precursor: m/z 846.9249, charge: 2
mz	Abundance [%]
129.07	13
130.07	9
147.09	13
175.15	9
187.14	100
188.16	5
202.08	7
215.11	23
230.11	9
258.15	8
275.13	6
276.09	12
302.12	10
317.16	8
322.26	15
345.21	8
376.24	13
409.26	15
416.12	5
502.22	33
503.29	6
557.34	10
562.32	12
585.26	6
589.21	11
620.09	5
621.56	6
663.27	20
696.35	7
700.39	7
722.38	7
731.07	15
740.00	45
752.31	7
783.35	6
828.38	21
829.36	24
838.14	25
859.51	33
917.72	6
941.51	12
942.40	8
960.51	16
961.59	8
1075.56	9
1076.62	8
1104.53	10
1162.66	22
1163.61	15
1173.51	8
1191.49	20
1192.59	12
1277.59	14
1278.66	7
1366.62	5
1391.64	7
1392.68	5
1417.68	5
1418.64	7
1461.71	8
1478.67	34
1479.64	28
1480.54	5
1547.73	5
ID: TISNDSDTPVTWTKK
Estimated confidence: 0.99
Mods: none
Molecular formula: C73H117N19O27
Calculated mass: 1691.8366 Da
Error: -0.8 ppm
Precursor neutral mass: 1691.835 Da
Marked peaks: 129.07: y1-H2O+; 147.09: y1+; 187.14: a2+; 215.11: b2+; 258.15: y2-NH3+; 275.13: y2+; 302.12: b3+; 376.24: y3+; 416.12: b4+; 562.32: y4+; 663.27: y5+; 696.35: y12++; 731.07: y13-H2O++; 740.00: y13++; 838.14: precursor-H2O++; 859.51: y7+; 960.51: y8+; 961.59: y8+ isotope; 1075.56: y9+; 1076.62: y9+ isotope; 1162.66: y10+; 1163.61: y10+ isotope; 1277.59: y11+; 1278.66: y11+ isotope; 1391.64: y12+; 1392.68: y12+ isotope; 1418.64: b13+; 1461.71: y13-NH3+; 1478.67: y13+; 1479.64: y13+ isotope

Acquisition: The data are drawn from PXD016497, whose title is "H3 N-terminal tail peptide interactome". The sample was prepared from Xenopus laevis. Sample details: material: egg extract; extract: biotinylated H3.3 N-terminal tail peptide pull-down, streptavidin beads. For digestion, trypsin was used. Mass spectrometer Orbitrap Fusion, fragmentation HCD. Fragment tolerance: 0.5 m/z.